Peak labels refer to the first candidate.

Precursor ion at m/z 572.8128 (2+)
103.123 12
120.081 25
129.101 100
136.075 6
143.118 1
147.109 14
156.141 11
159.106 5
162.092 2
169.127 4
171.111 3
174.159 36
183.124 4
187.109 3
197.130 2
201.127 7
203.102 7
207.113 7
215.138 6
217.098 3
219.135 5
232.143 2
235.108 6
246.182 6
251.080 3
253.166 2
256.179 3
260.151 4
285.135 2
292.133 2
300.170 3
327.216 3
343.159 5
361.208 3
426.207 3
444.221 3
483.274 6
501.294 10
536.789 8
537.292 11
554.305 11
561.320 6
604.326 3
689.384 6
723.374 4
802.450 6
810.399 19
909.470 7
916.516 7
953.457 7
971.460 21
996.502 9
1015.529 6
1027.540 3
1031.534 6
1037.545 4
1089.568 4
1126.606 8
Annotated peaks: 246.182 -> y2; 361.208 -> y3; 561.320 -> y5; 689.384 -> y6; 916.516 -> y8; 1031.534 -> y9; 343.159 -> b3; 129.101 -> y1-H2O; 201.127 -> a2
Rank 1: LDNLQSLDVK
How sure: 90%
Modified residues: none | Precursor mass error: -2.2 ppm | Explained intensity: 30% | Residues the ladder does not order: S6-L7, V9-K10

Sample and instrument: Digested with trypsin.